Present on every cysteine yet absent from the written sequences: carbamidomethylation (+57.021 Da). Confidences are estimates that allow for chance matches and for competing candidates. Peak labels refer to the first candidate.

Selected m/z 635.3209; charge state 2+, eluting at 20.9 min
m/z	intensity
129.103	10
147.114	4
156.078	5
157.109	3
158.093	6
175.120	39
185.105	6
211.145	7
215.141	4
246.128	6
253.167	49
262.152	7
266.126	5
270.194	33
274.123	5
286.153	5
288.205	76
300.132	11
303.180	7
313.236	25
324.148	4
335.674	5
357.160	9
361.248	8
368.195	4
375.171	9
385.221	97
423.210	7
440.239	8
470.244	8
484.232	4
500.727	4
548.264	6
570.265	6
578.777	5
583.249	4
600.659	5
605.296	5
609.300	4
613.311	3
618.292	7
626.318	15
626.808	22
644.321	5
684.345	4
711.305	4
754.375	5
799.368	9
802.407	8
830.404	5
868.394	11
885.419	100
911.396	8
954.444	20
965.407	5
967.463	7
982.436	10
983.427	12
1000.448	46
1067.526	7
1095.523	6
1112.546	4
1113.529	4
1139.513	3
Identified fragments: y(1)-H2O = 157.109, y(1)-NH3 = 158.093, y(1) = 175.120, b(2)-NH3 = 253.167, int. HQ = 266.126, b(2) = 270.194, y(2)-NH3 = 286.153, y(2) = 303.180, int. WH = 324.148, b(3)-NH3 = 368.195, b(3) = 385.221, y(3)-NH3 = 423.210, y(3) = 440.239, b(7)++ = 484.232, y(7)++ = 500.727, b(8)++ = 548.264, y(8)-NH3++ = 570.265, y(8)++ = 578.777, int. MQWH = 583.249, y(4) = 626.318, precursor-NH3++ = 626.808, b(5) = 644.321, y(5) = 754.375, a(6) = 802.407, b(6) = 830.404, y(6)-NH3 = 868.394, y(6) = 885.419, b(7) = 967.463, y(7)-H2O = 982.436, y(7)-NH3 = 983.427, y(7) = 1000.448, a(8) = 1067.526, b(8) = 1095.523, y(8)-NH3 = 1139.513
Best candidate: IRDMQWHQR
Confidence: 0.99
Mods: none; Theoretical neutral mass: 1268.6197 Da; Intensity explained: 66%; Backbone bonds with an ion: 8 of 8; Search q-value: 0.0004; Taxon: Homo sapiens; Observed mass: 1268.627 Da

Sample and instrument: The sample was prepared from Homo sapiens. Sample details: material: lens fiber cells; extract: urea-insoluble fraction. Cleavage enzyme: trypsin. Setup: Q Exactive, HCD.